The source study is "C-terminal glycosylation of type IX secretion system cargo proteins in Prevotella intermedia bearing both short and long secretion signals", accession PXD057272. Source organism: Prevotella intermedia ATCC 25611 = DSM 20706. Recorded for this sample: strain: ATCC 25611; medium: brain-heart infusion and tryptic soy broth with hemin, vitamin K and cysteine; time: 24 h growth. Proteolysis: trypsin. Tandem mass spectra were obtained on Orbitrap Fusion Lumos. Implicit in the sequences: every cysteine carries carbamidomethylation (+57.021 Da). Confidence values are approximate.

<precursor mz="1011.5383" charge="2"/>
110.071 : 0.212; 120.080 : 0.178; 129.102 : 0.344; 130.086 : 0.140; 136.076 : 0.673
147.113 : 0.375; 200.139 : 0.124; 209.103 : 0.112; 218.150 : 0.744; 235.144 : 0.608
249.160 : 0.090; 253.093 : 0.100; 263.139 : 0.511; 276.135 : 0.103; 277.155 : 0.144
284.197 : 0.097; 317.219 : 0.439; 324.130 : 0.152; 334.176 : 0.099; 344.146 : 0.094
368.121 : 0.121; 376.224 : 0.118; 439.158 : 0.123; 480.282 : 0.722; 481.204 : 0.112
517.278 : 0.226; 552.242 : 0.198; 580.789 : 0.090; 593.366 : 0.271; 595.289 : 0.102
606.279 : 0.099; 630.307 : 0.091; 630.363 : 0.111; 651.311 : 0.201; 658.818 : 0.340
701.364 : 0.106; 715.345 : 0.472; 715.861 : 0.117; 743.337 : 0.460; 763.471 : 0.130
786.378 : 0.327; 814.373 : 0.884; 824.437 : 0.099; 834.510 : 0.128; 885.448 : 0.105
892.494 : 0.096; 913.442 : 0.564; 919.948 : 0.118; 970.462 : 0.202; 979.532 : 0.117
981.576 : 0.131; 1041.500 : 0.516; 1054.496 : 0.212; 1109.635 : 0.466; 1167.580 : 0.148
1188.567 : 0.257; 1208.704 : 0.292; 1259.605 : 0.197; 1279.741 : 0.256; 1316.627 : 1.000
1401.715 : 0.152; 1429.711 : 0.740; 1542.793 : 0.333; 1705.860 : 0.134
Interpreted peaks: 147.113: y1, 218.150: y2, 317.219: y3, 480.282: y4, 593.366: y5, 763.471: y7, 834.510: y8, 981.576: y9, 1109.635: y11, 1208.704: y12, 1279.741: y13, 263.139: b2, 376.224: b3, 606.279: b5, 743.337: b6, 814.373: b7, 913.442: b8, 970.462: b9, 1041.500: b10, 1188.567: b11, 1259.605: b12, 630.307: b12++, 1316.627: b13, 658.818: b13++, 1429.711: b14, 1542.793: b15, 1705.860: b16, 129.102: y1-H2O, 130.086: y1-NH3, 200.139: y2-H2O, 235.144: a2, 715.345: a6, 786.378: a7, 885.448: a8, 1401.715: a14, 209.103: internal HA, 249.160: internal IY-CO, 253.093: internal DH, 276.135: internal GAF, 277.155: internal IY, 284.197: internal GLI, 324.130: internal DHA, 334.176: internal YVA, 344.146: internal LDD, 368.121: internal DDH, 439.158: internal DDHA, 481.204: internal LDDH, 110.071: H immonium, 120.080: F immonium, 136.076: Y immonium
What it could be:
#1 YVLDDHAVGAFAGLIYVAK (very high)
Mods: none
Calculated mass: 2021.0622 Da
Precursor error: -0.1 ppm
Explained intensity: 89%
Bond coverage: 16 of 18
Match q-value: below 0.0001
Order not fixed by the main ion series: Y1-V2